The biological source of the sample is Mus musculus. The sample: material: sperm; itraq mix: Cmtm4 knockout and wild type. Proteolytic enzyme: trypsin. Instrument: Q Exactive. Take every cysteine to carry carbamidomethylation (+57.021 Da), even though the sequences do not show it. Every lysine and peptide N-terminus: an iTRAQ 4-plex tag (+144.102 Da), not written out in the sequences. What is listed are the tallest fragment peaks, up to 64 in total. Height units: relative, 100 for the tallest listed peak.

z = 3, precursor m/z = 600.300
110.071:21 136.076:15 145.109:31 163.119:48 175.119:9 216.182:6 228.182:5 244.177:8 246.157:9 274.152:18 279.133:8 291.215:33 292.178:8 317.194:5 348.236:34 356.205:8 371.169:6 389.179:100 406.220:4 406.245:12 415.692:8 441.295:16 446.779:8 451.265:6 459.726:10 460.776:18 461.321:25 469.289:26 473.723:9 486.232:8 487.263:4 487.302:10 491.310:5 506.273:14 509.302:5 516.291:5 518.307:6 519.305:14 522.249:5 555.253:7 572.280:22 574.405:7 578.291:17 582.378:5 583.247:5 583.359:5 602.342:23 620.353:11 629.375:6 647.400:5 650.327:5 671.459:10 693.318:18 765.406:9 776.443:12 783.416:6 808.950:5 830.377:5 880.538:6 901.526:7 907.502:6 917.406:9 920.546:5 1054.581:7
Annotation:
y1 +K 291.215
y2 +D 406.245
y4 +GD 578.291
y5 +D 693.318
y6 +H 830.377
y6^2 415.692
y7 +S 917.406
b1 +F 292.178
b2 +N 406.220
b3 +L 519.305
b4 +T 620.353
b5 +Y 783.416
b4-H2O 602.342
b5-H2O 765.406
a3 491.310
immonium H 110.071
immonium Y 136.076
whole tag 145.109
Potential peptides: {"FNLTYVSHDGDDK": "99%"}
Formula: C74[13C]6H119N19[15N]2O26; Monoisotopic mass: 1797.8777 Da; Explained intensity: 31%; Bond coverage: 11 of 12; Measured neutral mass: 1797.878 Da